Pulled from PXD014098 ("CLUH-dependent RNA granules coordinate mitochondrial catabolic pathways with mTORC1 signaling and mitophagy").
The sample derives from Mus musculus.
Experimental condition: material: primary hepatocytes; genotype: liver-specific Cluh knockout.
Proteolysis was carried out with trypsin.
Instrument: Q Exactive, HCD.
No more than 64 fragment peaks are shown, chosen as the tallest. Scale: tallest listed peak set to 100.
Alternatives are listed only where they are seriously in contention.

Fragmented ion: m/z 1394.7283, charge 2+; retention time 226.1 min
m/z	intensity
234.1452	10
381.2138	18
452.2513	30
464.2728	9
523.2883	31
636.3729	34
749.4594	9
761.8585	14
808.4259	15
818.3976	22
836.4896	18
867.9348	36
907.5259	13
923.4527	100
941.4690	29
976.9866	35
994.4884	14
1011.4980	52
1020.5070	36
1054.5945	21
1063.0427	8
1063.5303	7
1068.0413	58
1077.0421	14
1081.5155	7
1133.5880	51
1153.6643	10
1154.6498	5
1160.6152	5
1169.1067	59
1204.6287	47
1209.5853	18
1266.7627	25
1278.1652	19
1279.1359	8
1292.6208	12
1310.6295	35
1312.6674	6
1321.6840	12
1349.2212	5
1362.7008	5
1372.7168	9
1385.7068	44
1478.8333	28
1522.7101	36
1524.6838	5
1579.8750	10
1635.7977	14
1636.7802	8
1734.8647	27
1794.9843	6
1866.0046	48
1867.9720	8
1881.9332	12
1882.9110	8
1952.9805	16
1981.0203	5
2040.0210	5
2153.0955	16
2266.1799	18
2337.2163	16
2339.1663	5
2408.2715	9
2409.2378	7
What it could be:
- RGIHC(+57.02)AIDASQTPDIVFASILAAFSK | very strong, 99%
Matched intensity: 87%; Bond coverage: 19 of 25; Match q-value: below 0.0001; Residues whose order the peaks leave open: R1-H4, C5-I7, P13-D14
Annotation: 923.4527: b(8), 1169.1067: b(22)^2+, 1068.0413: b(20)-18^2+, 1011.4980: b(19)-18^2+, 1133.5880: b(21)^2+, 1866.0046: y(18), 1204.6287: b(23)^2+, 1020.5070: b(19)^2+, 867.9348: b(16)^2+, 1522.7101: b(14), 1310.6295: b(12), 976.9866: b(18)^2+, 636.3729: y(6), 523.2883: y(5), 452.2513: y(4), 941.4690: b(17)^2+, 1478.8333: y(14), 1734.8647: b(16), 818.3976: b(15)^2+, 1054.5945: y(10), 1278.1652: b(24)^2+, 836.4896: y(8), 1209.5853: b(11), 2266.1799: b(21), 381.2138: y(3), 1952.9805: b(18), 2337.2163: b(22), 2153.0955: b(20), 808.4259: b(7), 1077.0421: b(20)^2+, 1635.7977: b(15), 994.4884: b(9), 761.8585: b(14)^2+, 907.5259: y(9), 1881.9332: b(17), 1321.6840: b(25)^2+, 1292.6208: b(12)-18, 234.1452: y(2), 1579.8750: y(15), 1153.6643: y(11), 464.2728: b(4), 749.4594: y(7), 1081.5155: b(10), 1312.6674: b(25)-18^2+, 1794.9843: y(17), 1981.0203: y(19)